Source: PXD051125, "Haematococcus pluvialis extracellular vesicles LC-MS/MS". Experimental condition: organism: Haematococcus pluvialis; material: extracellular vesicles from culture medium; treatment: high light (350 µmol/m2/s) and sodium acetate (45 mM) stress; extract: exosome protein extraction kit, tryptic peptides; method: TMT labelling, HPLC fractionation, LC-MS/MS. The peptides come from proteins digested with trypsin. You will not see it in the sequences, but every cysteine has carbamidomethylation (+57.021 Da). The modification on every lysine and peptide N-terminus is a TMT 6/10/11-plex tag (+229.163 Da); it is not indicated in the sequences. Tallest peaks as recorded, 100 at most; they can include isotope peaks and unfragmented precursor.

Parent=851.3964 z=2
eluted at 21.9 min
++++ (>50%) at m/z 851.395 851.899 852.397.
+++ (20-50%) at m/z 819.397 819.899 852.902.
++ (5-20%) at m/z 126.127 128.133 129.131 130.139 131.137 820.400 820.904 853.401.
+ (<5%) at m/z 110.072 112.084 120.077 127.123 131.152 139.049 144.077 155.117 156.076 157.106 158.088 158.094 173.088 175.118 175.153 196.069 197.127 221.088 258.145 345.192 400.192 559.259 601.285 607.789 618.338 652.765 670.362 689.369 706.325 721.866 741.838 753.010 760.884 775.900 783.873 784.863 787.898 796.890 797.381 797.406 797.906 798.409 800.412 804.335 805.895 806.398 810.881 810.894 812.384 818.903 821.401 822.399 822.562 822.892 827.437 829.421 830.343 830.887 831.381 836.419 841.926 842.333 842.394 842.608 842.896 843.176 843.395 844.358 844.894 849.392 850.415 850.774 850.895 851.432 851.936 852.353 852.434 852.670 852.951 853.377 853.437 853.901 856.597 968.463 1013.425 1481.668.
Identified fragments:
  175.118 y_1 +R
  706.325 y_6
  853.377 y_7 +F
  1013.425 y_8 +C
  345.192 b_1 +D
  618.338 b_4 +ATT
  689.369 b_5 +A
  849.392 b_6 +C
  157.106 y_1-18
  158.094 y_1-17
  821.401 a_6
  819.397 prec-64^2+
  842.394 prec-18^2+
  851.395 prec^2+
  120.077 imm. F
  126.127 reporter
  127.123 reporter
  128.133 reporter
  129.131 reporter
  130.139 reporter
  131.137 reporter
  819.899 prec-64^2+ isotope
  820.400 prec-64^2+ 2nd isotope
  820.904 prec-64^2+ 3rd isotope
  822.399 a_6 isotope
  842.896 prec-18^2+ isotope
  843.395 prec-18^2+ 2nd isotope
  851.899 prec^2+ isotope
  852.397 prec^2+ 2nd isotope
  852.902 prec^2+ 3rd isotope
Peptide: DATTACFM(+15.99)VNGNR
Estimated confidence: 90%
Other candidates: none found
Elemental formula: C66[13C]4H113N20[15N]O24S2; Matched intensity: 86%; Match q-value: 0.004; Neutral mass: 1700.778 Da